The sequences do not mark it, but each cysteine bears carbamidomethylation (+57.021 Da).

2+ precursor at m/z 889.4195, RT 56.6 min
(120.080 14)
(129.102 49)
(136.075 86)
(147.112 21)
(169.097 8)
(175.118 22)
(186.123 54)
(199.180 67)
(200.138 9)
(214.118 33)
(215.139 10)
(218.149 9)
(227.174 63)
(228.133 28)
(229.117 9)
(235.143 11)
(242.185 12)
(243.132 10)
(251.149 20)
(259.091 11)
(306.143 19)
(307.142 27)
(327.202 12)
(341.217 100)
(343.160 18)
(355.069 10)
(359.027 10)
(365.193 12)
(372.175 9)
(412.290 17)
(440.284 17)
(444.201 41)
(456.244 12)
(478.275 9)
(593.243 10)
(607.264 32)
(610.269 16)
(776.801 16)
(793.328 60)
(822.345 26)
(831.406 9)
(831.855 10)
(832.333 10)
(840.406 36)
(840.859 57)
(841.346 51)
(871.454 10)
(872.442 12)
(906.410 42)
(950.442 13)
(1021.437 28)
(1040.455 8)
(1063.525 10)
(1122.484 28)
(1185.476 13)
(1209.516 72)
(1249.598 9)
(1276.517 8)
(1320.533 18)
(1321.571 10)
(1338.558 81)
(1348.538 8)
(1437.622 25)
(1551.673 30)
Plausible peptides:
1) ILNVESTDIGEYHCK (very strong)
Monoisotopic mass: 1776.8352 Da
Precursor error: -6.1 ppm
Share of listed intensity explained: 66%
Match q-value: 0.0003
Protein's organism: Mus musculus
Peptide ends: one end was not made by the enzyme
Order taken from the database: G10-E11
Peak annotations:
m/z 341.22: b3
m/z 136.08: imm. Y
m/z 1338.56: y11
m/z 1209.52: y10
m/z 199.18: a2
m/z 227.17: b2
m/z 793.33: y6
m/z 186.12: internal NV-CO
m/z 129.10: y1-H2O
m/z 906.41: y7
m/z 444.20: y3
m/z 214.12: internal NV
m/z 607.26: y4
m/z 1551.67: y13
m/z 1021.44: y8
m/z 228.13: internal LN
m/z 1122.48: y9
m/z 307.14: y2
m/z 1437.62: y12
m/z 147.11: y1
m/z 343.16: internal NVE
m/z 412.29: a4
m/z 440.28: b4
m/z 456.24: internal LNVE
m/z 327.20: internal LNV
m/z 200.14: internal LN-CO
m/z 229.12: internal VE

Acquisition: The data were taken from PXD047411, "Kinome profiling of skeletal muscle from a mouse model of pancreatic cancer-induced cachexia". Sample species: Mus musculus. Conditions of this sample: strain: C57BL/6J; material: quadriceps muscle; extract: multiplexed kinase inhibitor bead enrichment. Digestion of the proteins employed trypsin. MS/MS on Q Exactive HF, fragmentation by HCD.